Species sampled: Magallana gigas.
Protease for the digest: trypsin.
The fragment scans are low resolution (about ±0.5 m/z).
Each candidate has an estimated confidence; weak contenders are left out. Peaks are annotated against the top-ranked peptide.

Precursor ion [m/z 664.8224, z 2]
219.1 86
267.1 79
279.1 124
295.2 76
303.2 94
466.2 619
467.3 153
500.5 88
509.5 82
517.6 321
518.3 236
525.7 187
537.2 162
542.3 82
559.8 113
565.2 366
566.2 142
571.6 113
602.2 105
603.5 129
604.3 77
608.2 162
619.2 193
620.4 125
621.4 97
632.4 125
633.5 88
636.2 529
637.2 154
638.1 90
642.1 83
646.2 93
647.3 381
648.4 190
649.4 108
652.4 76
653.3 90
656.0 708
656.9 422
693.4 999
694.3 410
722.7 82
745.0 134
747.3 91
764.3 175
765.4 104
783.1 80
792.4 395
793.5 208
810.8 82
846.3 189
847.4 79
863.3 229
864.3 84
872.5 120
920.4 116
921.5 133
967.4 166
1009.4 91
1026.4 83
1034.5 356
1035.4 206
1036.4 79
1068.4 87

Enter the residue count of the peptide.
Number of residues: 10.

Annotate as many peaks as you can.
* 303.2 = y2
* 466.2 = y3
* 565.2 = y4
* 693.4 = y5
* 792.4 = y6
* 920.4 = y7
* 1034.5 = y8
* 517.6 = y8²⁺
* 295.2 = b2
* 537.2 = b4
* 636.2 = b5
* 764.3 = b6
* 863.3 = b7
* 1026.4 = b8
* 619.2 = b5-NH3
* 747.3 = b6-NH3
* 846.3 = b7-NH3
* 1009.4 = b8-NH3
* 267.1 = a2
* 656.0 = precursor-H2O²⁺
* 467.3 = y3 13C
* 566.2 = y4 13C
* 637.2 = b5 13C
* 694.3 = y5 13C
* 765.4 = b6 13C
* 793.5 = y6 13C
* 847.4 = b7-NH3 13C
* 864.3 = b7 13C
* 1035.4 = y8 13C

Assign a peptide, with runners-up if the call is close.
* YMNQVQVYQR	high

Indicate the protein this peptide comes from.
RNA helicase (A0A8W8LZI5), residues 805 to 814; the same sequence is also encoded elsewhere (other genes: 1).